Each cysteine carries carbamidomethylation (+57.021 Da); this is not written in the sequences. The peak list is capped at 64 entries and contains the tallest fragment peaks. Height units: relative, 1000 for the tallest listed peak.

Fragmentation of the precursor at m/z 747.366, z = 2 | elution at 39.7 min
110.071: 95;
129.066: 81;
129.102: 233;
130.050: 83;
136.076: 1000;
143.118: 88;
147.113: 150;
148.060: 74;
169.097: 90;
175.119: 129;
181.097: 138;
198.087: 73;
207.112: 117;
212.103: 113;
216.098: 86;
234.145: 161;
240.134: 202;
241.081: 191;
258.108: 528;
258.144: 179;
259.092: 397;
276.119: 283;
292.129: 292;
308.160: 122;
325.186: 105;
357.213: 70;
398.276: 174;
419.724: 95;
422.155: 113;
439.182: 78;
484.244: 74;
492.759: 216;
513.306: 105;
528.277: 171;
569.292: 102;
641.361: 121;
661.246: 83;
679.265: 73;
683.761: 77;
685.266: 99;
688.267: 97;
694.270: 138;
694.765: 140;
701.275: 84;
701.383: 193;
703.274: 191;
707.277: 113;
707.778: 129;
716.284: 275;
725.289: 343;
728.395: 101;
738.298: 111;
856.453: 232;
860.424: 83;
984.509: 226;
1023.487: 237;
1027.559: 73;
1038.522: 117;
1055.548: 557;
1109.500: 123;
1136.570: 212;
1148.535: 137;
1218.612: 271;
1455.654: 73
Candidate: KGIVDQSQQAYQE (confident, 99%)
Chemical formula: C63H100N18O24
Theoretical neutral mass: 1492.7158 Da
Intensity explained: 52%
Protein: 14-3-3 protein zeta/delta (YWHAZ, P63103)
Location: 139-151
Organism: Bos taurus
Termini: one end was not made by the enzyme
Marked peaks:
- 136.076: imm. Y
- 1055.548: b10+
- 258.108: y2-H2O+
- 259.092: y2-NH3+
- 292.129: YQ internal
- 276.119: y2+
- 1218.612: b11+
- 856.453: b8+
- 984.509: b9+
- 492.759: b9++
- 398.276: b4+
- 528.277: b10++
- 641.361: b6+
- 1038.522: b10-NH3+
- 422.155: y3-NH3+
- 513.306: b5+
- 728.395: b7+
- 419.724: b8-H2O++
- 169.097: b2-NH3+
- 216.098: QS internal
- 130.050: y1-H2O+
- 439.182: y3+
- 148.060: y1+
- 484.244: b9-NH3++
- 1027.559: a10+
- 198.087: QS-H2O internal

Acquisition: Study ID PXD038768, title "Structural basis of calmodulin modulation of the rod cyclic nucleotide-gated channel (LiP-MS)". Origin (species): Bos taurus. Limited proteolysis coupled to mass spectrometry (LiP-MS) was used to map structural changes in the rod cyclic nucleotide-gated channel when it binds calmodulin, directly in native bovine rod outer segment membranes. Membrane suspensions were incubated with increasing amounts of calmodulin (0-3 ug) and briefly digested with proteinase K (LiP), or mock-treated with water as trypsin-only controls, in quadruplicates. Enzyme: trypsin. The mass spectrometer used was Orbitrap Exploris 480, with HCD as the fragmentation method.